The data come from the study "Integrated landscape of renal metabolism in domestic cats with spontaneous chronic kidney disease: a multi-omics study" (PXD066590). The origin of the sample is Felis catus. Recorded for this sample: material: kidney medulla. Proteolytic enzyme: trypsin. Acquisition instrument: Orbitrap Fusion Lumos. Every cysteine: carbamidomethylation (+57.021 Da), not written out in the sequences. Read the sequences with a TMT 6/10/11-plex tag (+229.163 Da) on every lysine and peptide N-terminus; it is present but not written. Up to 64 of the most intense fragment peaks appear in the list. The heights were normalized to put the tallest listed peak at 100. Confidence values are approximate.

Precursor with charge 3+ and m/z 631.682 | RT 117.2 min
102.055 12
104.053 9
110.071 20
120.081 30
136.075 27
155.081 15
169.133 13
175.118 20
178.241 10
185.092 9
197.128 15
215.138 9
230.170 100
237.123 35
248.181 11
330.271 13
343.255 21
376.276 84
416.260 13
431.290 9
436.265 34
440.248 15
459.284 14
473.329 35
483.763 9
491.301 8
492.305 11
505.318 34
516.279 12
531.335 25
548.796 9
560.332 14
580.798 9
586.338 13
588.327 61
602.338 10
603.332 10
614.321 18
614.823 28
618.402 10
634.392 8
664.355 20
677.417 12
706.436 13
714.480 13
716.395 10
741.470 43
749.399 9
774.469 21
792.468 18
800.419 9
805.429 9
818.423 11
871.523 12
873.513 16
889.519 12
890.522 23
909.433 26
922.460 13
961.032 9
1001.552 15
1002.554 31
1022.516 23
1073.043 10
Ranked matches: {"TGPTYCLPPGFPK": 0.99}
Elemental formula: C83[13C]8H139N17[15N]2O22S
Calculated mass: 1892.0272 Da
Bonds covered: 8 of 12
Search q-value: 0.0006
Protein's organism: Felis catus
Stretches of unproven order: T1-T4, G10-F11
Fragment assignments:
102.055 12 unassigned
104.053 9 unassigned
110.071 20 unassigned
120.081 30 Imm-F
136.075 27 Imm-Y
155.081 15 unassigned
169.133 13 unassigned
175.118 20 unassigned
178.241 10 unassigned
185.092 9 unassigned
197.128 15 unassigned
215.138 9 unassigned
230.170 100 tag ion
237.123 35 unassigned
248.181 11 unassigned
330.271 13 unassigned
343.255 21 unassigned
376.276 84 y1
416.260 13 unassigned
431.290 9 unassigned
436.265 34 y6(2+)
440.248 15 unassigned
459.284 14 unassigned
473.329 35 y2
483.763 9 unassigned
491.301 8 unassigned
492.305 11 unassigned
505.318 34 unassigned
516.279 12 unassigned
531.335 25 unassigned
548.796 9 unassigned
560.332 14 unassigned
580.798 9 unassigned
586.338 13 b4
588.327 61 unassigned
602.338 10 unassigned
603.332 10 unassigned
614.321 18 unassigned
614.823 28 unassigned
618.402 10 unassigned
634.392 8 unassigned
664.355 20 unassigned
677.417 12 y4
706.436 13 unassigned
714.480 13 unassigned
716.395 10 unassigned
741.470 43 unassigned
749.399 9 b5
774.469 21 y5
792.468 18 unassigned
800.419 9 unassigned
805.429 9 unassigned
818.423 11 unassigned
871.523 12 y6
873.513 16 unassigned
889.519 12 unassigned
890.522 23 unassigned
909.433 26 b6
922.460 13 unassigned
961.032 9 unassigned
1001.552 15 unassigned
1002.554 31 unassigned
1022.516 23 b7
1073.043 10 unassigned